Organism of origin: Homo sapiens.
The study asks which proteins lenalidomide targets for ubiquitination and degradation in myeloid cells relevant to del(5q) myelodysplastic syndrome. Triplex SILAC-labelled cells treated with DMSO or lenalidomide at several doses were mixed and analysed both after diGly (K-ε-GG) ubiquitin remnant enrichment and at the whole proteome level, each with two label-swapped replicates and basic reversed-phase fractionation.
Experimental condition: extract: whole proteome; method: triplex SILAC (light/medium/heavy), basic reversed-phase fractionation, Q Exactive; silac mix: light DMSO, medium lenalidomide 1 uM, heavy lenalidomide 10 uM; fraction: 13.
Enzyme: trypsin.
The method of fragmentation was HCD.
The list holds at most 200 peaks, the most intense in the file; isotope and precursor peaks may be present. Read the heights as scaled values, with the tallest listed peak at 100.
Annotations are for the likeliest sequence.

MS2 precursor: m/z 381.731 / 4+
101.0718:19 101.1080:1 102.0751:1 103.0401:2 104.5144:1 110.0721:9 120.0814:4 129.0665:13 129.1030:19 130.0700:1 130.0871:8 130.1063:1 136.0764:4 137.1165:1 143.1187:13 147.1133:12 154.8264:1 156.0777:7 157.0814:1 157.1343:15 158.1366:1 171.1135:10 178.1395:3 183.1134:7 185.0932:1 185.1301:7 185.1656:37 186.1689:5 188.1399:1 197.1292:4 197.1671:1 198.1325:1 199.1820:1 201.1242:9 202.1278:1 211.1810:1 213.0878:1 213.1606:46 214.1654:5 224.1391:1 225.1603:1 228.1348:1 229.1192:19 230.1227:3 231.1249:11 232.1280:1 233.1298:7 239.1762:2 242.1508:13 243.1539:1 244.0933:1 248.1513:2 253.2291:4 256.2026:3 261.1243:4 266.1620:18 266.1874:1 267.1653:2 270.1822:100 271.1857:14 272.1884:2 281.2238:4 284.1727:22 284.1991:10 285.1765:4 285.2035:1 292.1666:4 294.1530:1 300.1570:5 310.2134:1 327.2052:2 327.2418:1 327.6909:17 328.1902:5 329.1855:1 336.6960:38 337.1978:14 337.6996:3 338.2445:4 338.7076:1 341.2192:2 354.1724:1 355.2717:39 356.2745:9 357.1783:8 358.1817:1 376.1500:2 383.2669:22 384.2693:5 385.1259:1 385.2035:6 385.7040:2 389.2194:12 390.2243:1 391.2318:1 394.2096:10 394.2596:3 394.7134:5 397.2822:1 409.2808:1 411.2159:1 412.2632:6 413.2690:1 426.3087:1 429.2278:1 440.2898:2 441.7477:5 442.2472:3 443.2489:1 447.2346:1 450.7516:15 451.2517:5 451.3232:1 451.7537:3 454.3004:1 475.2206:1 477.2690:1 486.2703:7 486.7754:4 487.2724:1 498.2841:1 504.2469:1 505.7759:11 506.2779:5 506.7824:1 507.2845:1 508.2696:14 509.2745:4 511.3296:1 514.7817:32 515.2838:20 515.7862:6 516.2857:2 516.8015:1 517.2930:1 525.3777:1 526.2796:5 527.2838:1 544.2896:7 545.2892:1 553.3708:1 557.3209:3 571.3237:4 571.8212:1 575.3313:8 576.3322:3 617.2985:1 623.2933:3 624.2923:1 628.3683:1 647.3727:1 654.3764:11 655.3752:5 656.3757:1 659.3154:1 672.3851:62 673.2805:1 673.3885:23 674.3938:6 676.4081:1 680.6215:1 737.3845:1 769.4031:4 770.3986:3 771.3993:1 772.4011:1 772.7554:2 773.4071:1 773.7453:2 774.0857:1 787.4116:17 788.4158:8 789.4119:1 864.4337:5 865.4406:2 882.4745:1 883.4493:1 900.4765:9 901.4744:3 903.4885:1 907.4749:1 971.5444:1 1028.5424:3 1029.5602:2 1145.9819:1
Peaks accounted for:
147.1133: y1 +K
284.1727: y2 +H
412.2632: y3 +K
575.3313: y4 +Y
672.3851: y5 +P
336.6960: y5(2+)
787.4116: y6 +D
394.2096: y6(2+)
450.7516: y7(2+) +L
486.2703: y8(2+) +A
514.7817: y9(2+) +G
571.3237: y10(2+) +L
213.1606: b2 +VL
270.1822: b3 +G
553.3708: b6 +LLG
129.1030: y1-H2O
130.0871: y1-NH3
266.1620: y2-H2O
394.2596: y3-H2O
557.3209: y4-H2O
769.4031: y6-H2O
385.2035: y6-H2O(2+)
441.7477: y7-H2O(2+)
477.2690: y8-H2O(2+)
505.7759: y9-H2O(2+)
647.3727: y12-H2O(2+)
185.1656: a2
525.3777: a6
101.0718: GA-CO internal
129.0665: GA internal
143.1187: LG-CO internal
157.1343: AL-CO internal
171.1135: LG internal
185.0932: DP-CO internal
185.1301: AL internal
201.1242: LD-CO internal
213.0878: DP internal
229.1192: LD internal
233.1298: PY-CO internal
242.1508: LGA internal
261.1243: PY internal
284.1991: LGL internal
292.1666: YK internal
300.1570: ALD internal
341.2192: GLLG internal
357.1783: GALD internal
376.1500: DPY internal
389.2194: PYK internal
397.2822: LGLL internal
429.2278: YKH internal
504.2469: DPYK internal
526.2796: PYKH internal
101.1080: immonium K
110.0721: immonium H
136.0764: immonium Y
102.0751: GA-CO internal iso1
130.0700: GA internal iso1
130.1063: y1-H2O iso1
158.1366: AL-CO internal iso1
186.1689: a2 iso1
202.1278: LD-CO internal iso1
214.1654: b2 iso1
230.1227: LD internal iso1
243.1539: LGA internal iso1
267.1653: y2-H2O iso1
271.1857: b3 iso1
272.1884: b3 iso2
285.1765: y2 iso1
285.2035: LGL internal iso1
337.1978: y5(2+) iso1
337.6996: y5(2+) iso2
358.1817: GALD internal iso1
385.7040: y6-H2O(2+) iso1
390.2243: PYK internal iso1
394.7134: y6(2+) iso1
413.2690: y3 iso1
442.2472: y7-H2O(2+) iso1
451.2517: y7(2+) iso1
451.7537: y7(2+) iso2
486.7754: y8(2+) iso1
487.2724: y8(2+) iso2
506.2779: y9-H2O(2+) iso1
506.7824: y9-H2O(2+) iso2
507.2845: y9-H2O(2+) iso3
515.2838: y9(2+) iso1
515.7862: y9(2+) iso2
516.2857: y9(2+) iso3
527.2838: PYKH internal iso1
571.8212: y10(2+) iso1
576.3322: y4 iso1
673.3885: y5 iso1
674.3938: y5 iso2
788.4158: y6 iso1
ID: VLGLLGALDPYKHK 99%
PTMs: none; Elemental formula: C72H118N18O18; Calculated mass: 1522.8871 Da; Share of listed intensity explained: 75%; Stretches of unproven order: V1-L2